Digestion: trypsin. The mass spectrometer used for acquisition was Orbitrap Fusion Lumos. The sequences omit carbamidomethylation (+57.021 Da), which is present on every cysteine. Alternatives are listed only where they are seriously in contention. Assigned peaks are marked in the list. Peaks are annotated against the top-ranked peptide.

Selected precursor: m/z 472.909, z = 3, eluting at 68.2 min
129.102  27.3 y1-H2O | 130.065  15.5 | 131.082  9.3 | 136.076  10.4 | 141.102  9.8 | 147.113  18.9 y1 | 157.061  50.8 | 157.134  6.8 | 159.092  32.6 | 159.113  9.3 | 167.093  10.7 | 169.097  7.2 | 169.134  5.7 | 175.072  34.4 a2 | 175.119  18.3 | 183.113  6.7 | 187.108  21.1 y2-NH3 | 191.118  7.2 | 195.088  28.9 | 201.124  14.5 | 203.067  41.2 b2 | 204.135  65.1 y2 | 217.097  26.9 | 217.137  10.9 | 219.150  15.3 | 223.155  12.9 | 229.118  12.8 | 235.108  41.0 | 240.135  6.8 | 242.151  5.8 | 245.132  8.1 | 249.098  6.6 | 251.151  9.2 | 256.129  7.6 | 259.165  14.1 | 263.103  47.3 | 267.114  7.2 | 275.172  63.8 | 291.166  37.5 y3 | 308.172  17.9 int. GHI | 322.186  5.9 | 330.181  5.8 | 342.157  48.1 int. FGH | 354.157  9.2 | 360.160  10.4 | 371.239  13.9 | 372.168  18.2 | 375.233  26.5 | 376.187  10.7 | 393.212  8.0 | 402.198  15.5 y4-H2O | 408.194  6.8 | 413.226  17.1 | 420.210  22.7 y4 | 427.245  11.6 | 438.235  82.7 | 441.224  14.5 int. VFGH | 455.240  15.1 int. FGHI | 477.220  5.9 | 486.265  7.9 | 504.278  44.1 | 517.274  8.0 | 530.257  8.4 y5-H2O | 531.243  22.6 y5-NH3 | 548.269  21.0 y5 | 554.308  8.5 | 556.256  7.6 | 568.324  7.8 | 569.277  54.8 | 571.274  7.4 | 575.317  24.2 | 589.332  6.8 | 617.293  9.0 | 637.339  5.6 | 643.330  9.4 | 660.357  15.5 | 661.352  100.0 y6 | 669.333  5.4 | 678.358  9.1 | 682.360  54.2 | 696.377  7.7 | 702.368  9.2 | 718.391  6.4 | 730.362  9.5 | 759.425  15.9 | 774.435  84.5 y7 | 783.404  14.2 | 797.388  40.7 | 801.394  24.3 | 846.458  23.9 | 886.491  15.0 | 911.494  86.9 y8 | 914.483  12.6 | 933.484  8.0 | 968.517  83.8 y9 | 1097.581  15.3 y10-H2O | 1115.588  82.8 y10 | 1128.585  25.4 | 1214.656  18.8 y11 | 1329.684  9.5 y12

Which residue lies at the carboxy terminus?
K (lysine).

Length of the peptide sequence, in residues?
Length: 13 residues.

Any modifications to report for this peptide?
The answer is no.

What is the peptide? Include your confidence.
- SDVFGHILQESGK 99%
Probably mixed in: AIHSPHTGIVDWAEVTR (4+, m/z 473.00): y1 175.119, b3 322.186, y3 375.233, y4 504.278, y5 575.317, b6 643.330, b9 914.483, b11 1128.585